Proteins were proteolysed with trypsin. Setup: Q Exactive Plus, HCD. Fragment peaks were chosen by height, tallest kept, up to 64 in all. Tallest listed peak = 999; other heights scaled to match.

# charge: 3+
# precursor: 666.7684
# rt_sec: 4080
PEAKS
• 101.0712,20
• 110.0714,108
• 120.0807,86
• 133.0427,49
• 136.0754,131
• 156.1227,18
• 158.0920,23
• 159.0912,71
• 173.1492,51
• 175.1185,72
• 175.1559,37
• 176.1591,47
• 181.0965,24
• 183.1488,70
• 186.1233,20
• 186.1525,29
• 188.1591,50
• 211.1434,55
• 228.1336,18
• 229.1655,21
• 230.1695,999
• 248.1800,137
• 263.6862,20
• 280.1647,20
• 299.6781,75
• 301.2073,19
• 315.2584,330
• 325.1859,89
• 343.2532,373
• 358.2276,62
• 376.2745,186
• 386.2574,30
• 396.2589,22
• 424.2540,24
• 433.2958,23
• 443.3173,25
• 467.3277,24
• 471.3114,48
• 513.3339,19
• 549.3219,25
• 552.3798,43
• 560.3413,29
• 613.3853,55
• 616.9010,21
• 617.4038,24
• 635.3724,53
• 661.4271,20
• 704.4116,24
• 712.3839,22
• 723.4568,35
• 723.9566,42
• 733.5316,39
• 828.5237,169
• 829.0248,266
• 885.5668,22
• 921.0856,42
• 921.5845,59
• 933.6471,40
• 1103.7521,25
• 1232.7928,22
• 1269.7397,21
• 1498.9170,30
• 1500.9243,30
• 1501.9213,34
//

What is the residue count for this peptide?
Length: 11 residues.

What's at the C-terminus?
That is lysine (K).

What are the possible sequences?
[+229.1629]-IPLNVEK[+42.0106]SIK[+229.1629]K[+229.1629]
Estimated probability: 90%
Alternative assignments: n/a

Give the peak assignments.
376.2745 -> y1, 733.5316 -> y2, 933.6471 -> y4, 467.3277 -> y4^2, 1103.7521 -> y5, 552.3798 -> y5^2, 1232.7928 -> y6, 616.9010 -> y6^2, 723.4568 -> y8^2, 828.5237 -> y10^2, 343.2532 -> b1, 315.2584 -> a1, 325.1859 -> internal PLN, 424.2540 -> internal PLNV, 230.1695 -> tag ion, 617.4038 -> y6^2+i, 723.9566 -> y8^2+i, 829.0248 -> y10^2+i

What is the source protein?
Acetyl-CoA carboxylase 1 (Acaca, Q5SWU9), residues 909 to 919.

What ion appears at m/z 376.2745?
For m/z 376.2745, the assignment is y1: the last residue (K), charge 1+.